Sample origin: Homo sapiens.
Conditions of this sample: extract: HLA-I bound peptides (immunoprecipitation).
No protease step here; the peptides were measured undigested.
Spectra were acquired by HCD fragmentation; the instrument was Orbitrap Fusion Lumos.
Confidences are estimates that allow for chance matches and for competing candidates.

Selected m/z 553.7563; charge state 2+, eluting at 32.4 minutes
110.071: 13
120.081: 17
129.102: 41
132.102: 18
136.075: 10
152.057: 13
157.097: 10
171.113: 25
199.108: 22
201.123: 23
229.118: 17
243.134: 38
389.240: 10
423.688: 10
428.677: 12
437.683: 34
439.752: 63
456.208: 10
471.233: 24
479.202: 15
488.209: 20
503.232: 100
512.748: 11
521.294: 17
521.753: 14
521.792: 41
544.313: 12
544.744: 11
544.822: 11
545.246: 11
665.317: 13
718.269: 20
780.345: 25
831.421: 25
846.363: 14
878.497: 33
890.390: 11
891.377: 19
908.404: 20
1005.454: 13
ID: TPQDM[Oxidation]EKEL (confidence 0.99)
Modifications: oxidation on M5 | Elemental formula: C45H75N11O19S | Calculated mass: 1105.4961 Da | Matched intensity: 51% | Bond coverage: 7 of 8 | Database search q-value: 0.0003 | Protein match: Liprin-beta-2 (PPFIBP2, Q8ND30) | Protein's organism: Homo sapiens | Residues the ladder does not order: M5-E6
Peak identities: 132.102: y1; 389.240: y3; 665.317: y5; 780.345: y6; 908.404: y7; 1005.454: y8; 503.232: y8++; 199.108: b2; 718.269: b6; 846.363: b7; 423.688: b7++; 488.209: b8++; 243.134: y2-H2O; 890.390: y7-H2O; 891.377: y7-NH3; 471.233: y8-CH4SO++; 479.202: b8-H2O++; 171.113: a2; 521.753: prec-CH4SO++; 545.246: prec-NH3++